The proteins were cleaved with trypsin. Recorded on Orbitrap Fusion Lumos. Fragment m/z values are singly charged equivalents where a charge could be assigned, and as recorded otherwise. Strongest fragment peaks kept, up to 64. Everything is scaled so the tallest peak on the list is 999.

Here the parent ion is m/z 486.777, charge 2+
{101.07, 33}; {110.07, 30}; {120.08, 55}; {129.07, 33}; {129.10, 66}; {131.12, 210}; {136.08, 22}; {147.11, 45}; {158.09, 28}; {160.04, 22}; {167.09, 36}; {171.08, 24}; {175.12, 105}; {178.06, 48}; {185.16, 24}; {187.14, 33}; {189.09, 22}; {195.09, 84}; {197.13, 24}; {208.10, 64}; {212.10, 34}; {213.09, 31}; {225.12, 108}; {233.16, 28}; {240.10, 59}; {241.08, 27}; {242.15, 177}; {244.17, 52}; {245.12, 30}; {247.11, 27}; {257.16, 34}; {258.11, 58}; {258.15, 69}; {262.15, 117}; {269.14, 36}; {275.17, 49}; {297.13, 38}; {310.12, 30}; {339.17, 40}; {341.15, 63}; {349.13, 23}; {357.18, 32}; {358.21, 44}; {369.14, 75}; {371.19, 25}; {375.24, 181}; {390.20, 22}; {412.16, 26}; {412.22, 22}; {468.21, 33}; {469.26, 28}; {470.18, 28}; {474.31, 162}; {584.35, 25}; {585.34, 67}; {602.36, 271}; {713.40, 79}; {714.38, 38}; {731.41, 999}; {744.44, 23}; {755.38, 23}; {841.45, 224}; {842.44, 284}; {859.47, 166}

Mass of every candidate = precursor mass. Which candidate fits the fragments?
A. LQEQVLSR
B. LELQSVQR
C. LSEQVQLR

A. Matches among the b and y ions: 9 for A, 2 for B and 2 for C.

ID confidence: 99%
Peak annotations: 101.07 [imm Q]; 158.09 [y1-NH3]; 175.12 [y1]; 225.12 [b2-NH3]; 240.10 [QE-H2O internal]; 242.15 [b2]; 245.12 [y2-NH3]; 258.11 [QE internal]; 262.15 [y2]; 339.17 [EQV-H2O internal]; 357.18 [EQV internal]; 358.21 [y3-NH3]; 371.19 [b3]; 375.24 [y3]; 474.31 [y4]; 584.35 [y5-H2O]; 585.34 [y5-NH3]; 602.36 [y5]; 713.40 [y6-H2O]; 714.38 [y6-NH3]; 731.41 [y6]; 841.45 [y7-H2O]; 842.44 [y7-NH3]; 859.47 [y7]